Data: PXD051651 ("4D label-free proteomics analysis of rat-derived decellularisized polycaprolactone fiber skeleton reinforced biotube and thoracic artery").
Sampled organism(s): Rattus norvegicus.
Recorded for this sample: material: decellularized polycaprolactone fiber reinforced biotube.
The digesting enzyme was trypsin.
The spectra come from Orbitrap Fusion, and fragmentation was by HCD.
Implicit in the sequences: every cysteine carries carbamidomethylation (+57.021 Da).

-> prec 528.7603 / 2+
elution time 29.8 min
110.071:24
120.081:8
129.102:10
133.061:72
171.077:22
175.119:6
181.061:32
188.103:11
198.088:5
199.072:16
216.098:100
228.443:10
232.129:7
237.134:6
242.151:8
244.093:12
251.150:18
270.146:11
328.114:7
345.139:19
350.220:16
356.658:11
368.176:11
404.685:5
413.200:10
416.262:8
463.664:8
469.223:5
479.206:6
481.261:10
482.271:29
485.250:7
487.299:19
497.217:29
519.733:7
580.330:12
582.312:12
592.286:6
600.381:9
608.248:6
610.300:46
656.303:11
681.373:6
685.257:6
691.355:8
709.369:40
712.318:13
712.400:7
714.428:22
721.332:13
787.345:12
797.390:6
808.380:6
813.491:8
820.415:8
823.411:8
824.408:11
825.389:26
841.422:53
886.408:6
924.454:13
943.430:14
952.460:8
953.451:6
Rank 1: SQEMVHLVN (confidence 99%)
Mods: none; Intensity explained: 55%; Cleavages seen: 7 of 8; Peptide ends: one end was not made by the enzyme; Residues the ladder does not order: M4-V5
What each peak is: 133.061 (y1), 232.129 (y2), 482.271 (y4), 841.422 (y7), 485.250 (y8++), 216.098 (b2), 345.139 (b3), 712.318 (b6), 356.658 (b6++), 825.389 (b7), 413.200 (b7++), 924.454 (b8), 823.411 (y7-H2O), 824.408 (y7-NH3), 952.460 (y8-NH3), 198.088 (b2-H2O), 199.072 (b2-NH3), 328.114 (b3-NH3), 404.685 (b7-NH3++), 188.103 (a2), 237.134 (internal-VH), 251.150 (internal-HL), 350.220 (internal-VHL), 368.176 (internal-MVH), 481.261 (internal-MVHL), 497.217 (internal-EMVH), 110.071 (immonium H)